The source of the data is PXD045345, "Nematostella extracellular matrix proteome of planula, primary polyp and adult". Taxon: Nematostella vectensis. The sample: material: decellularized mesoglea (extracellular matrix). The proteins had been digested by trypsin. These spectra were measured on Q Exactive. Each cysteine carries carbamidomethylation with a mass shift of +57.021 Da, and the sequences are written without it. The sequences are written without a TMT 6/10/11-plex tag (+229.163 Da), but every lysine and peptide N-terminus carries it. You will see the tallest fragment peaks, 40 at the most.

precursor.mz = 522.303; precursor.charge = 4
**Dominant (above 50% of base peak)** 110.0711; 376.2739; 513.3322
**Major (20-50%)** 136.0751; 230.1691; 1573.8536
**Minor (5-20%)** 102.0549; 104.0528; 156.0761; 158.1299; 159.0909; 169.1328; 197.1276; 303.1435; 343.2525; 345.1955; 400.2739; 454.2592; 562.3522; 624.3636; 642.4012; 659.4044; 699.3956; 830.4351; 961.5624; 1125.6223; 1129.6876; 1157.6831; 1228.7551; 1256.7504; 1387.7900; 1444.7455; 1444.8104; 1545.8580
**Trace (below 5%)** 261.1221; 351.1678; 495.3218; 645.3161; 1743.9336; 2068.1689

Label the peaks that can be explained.
110.0711 imm H | 513.3322 y2 | 376.2739 y1 | 136.0751 imm Y | 230.1691 intact tag | 1573.8536 b12 | 1545.8580 a12 | 102.0549 imm E | 1256.7504 b9 | 642.4012 b4 | 1228.7551 a9 | 1444.8104 b11 | 1157.6831 b8 | 104.0528 imm M | 699.3956 y4 | 1129.6876 a8 | 961.5624 b6 | 624.3636 y3-H2O | 830.4351 y5 | 169.1328 PV-CO internal | 400.2739 b2 | 343.2525 b1 | 197.1276 PV internal | 1387.7900 b10 | 1125.6223 y8 | 1743.9336 y13 | 495.3218 y2-H2O

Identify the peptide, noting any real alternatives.
LGLEYRPVVMGEHK (confidence 0.99)

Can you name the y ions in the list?
y1, y2, y4, y5, y8 and y13.

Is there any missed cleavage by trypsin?
Zero.

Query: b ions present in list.
b1, b2, b4, b6, b8, b9, b10, b11 and b12.